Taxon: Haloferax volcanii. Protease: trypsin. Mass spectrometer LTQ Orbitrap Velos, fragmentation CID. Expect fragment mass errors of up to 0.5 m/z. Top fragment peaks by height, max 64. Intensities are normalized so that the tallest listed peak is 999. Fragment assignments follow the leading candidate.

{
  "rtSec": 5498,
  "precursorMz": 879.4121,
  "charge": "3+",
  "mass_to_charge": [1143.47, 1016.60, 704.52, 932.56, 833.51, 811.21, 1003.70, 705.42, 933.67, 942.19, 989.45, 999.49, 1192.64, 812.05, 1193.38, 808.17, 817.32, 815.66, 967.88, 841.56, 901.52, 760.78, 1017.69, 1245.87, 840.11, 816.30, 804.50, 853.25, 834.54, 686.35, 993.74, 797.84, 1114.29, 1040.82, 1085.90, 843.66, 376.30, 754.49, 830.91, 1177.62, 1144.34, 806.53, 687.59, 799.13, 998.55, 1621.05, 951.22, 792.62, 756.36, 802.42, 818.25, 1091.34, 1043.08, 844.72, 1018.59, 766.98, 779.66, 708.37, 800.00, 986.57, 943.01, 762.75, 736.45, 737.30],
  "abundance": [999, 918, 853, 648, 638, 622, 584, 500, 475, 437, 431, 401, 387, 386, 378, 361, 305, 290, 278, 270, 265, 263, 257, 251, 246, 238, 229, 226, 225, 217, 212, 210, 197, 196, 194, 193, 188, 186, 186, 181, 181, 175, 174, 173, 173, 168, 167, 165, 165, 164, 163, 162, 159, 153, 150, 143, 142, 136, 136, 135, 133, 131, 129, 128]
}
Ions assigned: 704.52 is y6, 833.51 is y7, 932.56 is y8, 1003.70 is y9, 1621.05 is y14, 811.21 is y14²⁺, 942.19 is y16²⁺, 1085.90 is y19²⁺, 1143.47 is y20²⁺, 1192.64 is y21²⁺, 754.49 is b7, 901.52 is b8, 1016.60 is b9, 817.32 is b14²⁺, 853.25 is b15²⁺, 830.91 is b22³⁺, 736.45 is b7-H2O, 762.75 is y13²⁺ or y20³⁺, 998.55 is b9-H2O or y17²⁺, 1245.87 is y11 or b22²⁺, 705.42 is y6 isotope, 834.54 is y7 isotope, 933.67 is y8 isotope, 1017.69 is b9 isotope
Best candidate: DHVDSSLFDPYDELAVEPSHVHK (99%)
PTMs: none
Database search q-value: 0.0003
Organism: Haloferax volcanii
Measured neutral mass: 2635.214 Da
Stretches of unproven order: D1-H2, S5-L7, P10-L14, P18-H22